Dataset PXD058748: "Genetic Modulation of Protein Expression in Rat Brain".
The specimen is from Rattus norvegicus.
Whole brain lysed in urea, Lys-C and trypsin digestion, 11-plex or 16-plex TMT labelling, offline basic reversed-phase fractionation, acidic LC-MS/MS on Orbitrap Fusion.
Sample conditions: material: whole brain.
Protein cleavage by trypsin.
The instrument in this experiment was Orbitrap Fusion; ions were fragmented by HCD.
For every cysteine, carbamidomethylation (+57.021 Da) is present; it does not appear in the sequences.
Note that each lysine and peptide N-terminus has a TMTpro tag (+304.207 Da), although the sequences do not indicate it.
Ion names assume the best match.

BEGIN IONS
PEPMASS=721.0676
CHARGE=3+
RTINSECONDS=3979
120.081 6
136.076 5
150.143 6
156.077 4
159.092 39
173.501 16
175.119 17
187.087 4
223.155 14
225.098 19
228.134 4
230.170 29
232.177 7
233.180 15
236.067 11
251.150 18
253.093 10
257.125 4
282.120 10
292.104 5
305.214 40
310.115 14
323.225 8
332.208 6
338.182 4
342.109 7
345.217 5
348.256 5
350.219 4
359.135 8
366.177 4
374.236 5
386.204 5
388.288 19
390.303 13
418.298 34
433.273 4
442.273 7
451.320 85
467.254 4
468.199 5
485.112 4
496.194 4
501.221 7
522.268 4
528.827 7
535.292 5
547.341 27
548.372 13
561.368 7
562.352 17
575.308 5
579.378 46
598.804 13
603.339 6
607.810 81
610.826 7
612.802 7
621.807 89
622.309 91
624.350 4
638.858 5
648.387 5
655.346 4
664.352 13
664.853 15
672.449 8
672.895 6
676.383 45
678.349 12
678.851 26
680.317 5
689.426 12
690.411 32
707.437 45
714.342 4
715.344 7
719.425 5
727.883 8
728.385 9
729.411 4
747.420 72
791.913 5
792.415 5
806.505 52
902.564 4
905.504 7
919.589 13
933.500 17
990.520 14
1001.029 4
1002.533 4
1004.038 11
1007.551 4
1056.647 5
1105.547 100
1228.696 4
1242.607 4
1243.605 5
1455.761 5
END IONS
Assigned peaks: y1 = 451.320, y2 = 579.378, y3 = 707.437, y4 = 806.505, y5 = 919.589, y6 = 1056.647, y6++ = 528.827, y8 = 1228.696, b1 = 418.298, b2 = 547.341, b3 = 676.383, b4 = 747.420, b5 = 933.500, b6 = 990.520, b7 = 1105.547, b8 = 1242.607, b8++ = 621.807, b9++ = 678.349, b10++ = 727.883, b11++ = 791.913, y2-H2O = 561.368, y2-NH3 = 562.352, y3-H2O = 689.426, y3-NH3 = 690.411, y5-NH3 = 902.564, b4-H2O = 729.411, b8-H2O++ = 612.802, a1 = 390.303, a3 = 648.387, a4 = 719.425, a5 = 905.504, int(HL-CO) = 223.155, int(DH-CO) = 225.098, int(VQ) = 228.134, int(HL) = 251.150, int(DH) = 253.093, int(QQ) = 257.125, int(GDH) = 310.115, int(HLV) = 350.219, int(WGD) = 359.135, int(DHL) = 366.177, int(WGDH) = 496.194, imm(W) = 159.092, cleaved tag = 305.214, b8++ isotope = 622.309, b10++ isotope = 728.385, b11++ isotope = 792.415, b8 isotope = 1243.605
Peptide call: LEEAWGDHLVQQK
Estimated confidence: 0.99
Monoisotopic mass: 2160.1824 Da; Error: -0.7 ppm; Cleavages seen: 12 of 12; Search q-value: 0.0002; Neutral mass: 2160.181 Da; Order taken from the database: none